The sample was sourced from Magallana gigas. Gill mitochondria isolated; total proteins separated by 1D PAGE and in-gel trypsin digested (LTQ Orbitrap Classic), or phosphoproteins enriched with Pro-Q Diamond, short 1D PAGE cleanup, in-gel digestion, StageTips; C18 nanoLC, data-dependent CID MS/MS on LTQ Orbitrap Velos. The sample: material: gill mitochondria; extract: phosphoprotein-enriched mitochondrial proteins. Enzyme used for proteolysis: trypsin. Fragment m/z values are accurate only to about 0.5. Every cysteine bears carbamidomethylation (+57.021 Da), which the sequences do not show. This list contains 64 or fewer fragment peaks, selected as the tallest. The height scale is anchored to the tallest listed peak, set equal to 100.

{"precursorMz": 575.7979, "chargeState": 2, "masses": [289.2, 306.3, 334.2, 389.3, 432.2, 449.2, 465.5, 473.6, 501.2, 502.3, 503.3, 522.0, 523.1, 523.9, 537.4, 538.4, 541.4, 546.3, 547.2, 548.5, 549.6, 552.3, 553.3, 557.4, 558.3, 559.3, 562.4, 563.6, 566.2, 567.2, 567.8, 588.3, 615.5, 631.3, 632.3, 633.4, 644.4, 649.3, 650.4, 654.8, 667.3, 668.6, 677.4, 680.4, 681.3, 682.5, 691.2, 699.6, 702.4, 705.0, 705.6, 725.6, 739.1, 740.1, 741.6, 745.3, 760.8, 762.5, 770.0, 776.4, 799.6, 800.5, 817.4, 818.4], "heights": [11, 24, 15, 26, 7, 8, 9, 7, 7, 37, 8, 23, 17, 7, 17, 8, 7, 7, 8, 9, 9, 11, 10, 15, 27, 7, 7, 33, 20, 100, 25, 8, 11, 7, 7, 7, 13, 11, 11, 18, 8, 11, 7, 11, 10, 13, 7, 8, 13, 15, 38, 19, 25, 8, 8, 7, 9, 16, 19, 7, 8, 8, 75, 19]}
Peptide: WFDSLIVDR - 99%
Modified residues: none; Formula: C54H79N13O15; Calculated monoisotopic mass: 1149.5819 Da; Share of listed intensity explained: 37%; Bond coverage: 5 of 8; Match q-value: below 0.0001; Measured neutral mass: 1149.581 Da; Residues whose order the peaks leave open: W1-F2, V7-R9
Explained peaks:
- 389.3: y3+
- 502.3: y4+
- 615.5: y5+
- 702.4: y6+
- 817.4: y7+
- 334.2: b2+
- 449.2: b3+
- 649.3: b5+
- 762.5: b6+
- 631.3: b5-H2O+
- 306.3: a2+
- 567.2: prec-H2O++
- 503.3: y4+ M+1
- 818.4: y7+ M+1